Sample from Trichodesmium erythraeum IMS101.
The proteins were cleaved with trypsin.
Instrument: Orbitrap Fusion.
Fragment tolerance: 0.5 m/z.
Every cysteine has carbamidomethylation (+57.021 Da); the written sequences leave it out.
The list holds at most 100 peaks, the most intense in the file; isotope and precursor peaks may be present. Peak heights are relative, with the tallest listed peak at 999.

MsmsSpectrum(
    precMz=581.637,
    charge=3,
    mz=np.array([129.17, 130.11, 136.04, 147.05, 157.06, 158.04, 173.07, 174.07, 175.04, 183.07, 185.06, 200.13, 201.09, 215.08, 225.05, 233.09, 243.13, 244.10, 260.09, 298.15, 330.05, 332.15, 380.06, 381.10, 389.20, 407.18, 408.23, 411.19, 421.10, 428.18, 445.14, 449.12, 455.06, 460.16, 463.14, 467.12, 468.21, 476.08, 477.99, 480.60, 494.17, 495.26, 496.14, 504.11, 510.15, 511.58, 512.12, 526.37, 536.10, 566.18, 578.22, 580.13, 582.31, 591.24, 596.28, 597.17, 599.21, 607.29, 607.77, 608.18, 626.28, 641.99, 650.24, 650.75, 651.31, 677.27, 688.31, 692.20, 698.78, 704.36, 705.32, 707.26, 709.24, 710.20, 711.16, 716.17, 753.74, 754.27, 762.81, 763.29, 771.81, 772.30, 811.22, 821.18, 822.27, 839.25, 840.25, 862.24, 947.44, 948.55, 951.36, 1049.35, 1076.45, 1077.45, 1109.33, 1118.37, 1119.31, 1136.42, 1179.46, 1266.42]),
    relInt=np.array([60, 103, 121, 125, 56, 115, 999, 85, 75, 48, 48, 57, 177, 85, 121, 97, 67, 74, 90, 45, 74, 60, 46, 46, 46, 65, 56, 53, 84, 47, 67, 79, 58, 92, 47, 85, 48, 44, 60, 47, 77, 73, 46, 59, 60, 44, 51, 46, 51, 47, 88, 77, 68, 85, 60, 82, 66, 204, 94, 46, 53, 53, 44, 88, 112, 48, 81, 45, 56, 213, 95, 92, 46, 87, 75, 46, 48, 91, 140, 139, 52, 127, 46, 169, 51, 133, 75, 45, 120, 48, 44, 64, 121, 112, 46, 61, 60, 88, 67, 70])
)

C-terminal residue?
That is lysine (K).

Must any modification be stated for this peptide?
No, none to report.

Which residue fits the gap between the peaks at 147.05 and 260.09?
A gap of 113.04 fits leucine or isoleucine (L/I), residue mass 113.08.

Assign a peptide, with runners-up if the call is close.
SLELSHENEPLSFIK, probability 0.99

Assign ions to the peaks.
a2 = 173.07, y6 = 704.36, y5 = 607.29, b2 = 201.09, y13-H2O 2+ = 762.81, y13 2+ = 772.30, y1 = 147.05, y9 = 1076.45, y8 = 947.44, y11 2+ = 651.31, y1-NH3 = 130.11, y6 M+1 = 705.32, y10 2+ = 607.77, y12 2+ = 707.26, y2 = 260.09, b10 = 1136.42, y4 = 494.17, b3 = 330.05, y2-NH3 = 243.13, y3 = 407.18, y8 M+1 = 948.55, b2-H2O = 183.07, y3-H2O = 389.20